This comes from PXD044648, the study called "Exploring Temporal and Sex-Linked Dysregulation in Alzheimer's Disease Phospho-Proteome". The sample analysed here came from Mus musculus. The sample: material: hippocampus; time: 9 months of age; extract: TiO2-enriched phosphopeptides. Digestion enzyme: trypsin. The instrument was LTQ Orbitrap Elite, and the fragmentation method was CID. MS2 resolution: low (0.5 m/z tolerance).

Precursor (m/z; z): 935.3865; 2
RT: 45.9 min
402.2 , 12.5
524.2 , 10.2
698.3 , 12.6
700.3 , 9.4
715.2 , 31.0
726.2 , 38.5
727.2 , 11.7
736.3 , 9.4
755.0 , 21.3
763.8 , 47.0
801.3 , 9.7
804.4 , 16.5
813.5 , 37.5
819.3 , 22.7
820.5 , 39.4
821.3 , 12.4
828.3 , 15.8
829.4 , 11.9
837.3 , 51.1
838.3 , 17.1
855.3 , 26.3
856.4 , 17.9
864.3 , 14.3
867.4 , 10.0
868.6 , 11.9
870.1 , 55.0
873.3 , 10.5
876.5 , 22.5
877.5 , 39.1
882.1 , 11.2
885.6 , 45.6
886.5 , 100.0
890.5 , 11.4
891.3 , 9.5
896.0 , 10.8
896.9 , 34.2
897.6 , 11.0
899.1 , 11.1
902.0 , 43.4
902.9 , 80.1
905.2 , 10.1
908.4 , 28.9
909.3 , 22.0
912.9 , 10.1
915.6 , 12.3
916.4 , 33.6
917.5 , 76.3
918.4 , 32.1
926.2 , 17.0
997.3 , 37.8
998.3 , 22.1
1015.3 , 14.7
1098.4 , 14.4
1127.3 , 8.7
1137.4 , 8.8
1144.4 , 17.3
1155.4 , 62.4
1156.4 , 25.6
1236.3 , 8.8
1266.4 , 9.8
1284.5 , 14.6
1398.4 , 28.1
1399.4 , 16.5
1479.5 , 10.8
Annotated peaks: y4 at 524.2 | y6 at 726.2 | y7 at 855.3 | y9 at 997.3 | y10 at 1098.4 | y11 at 1155.4 | y12 at 1284.5 | y13 at 1398.4 | y14++ at 763.8 | y15++ at 813.5 | b6 at 715.2 | b8 at 873.3 | b10 at 1015.3 | b11 at 1144.4 | y7-H2O at 837.3 | y8-H3PO4 at 828.3 | y11-H2O at 1137.4 | y12-H2O at 1266.4 | b6-NH3 at 698.3 | b11-NH3 at 1127.3 | precursor-H3PO4++ at 886.5 | y6 M+1 at 727.2 | y7 M+1 at 856.4 | y11 M+1 at 1156.4 | y13 M+1 at 1399.4
Top hit: DEVQNEGTAAESDS(ph)PLK
Estimated confidence: fairly confident
Mods: phosphorylation on S14
Molecular formula: C72H117N20O36P
Bond coverage: 10 of 16
Measured neutral mass: 1868.758 Da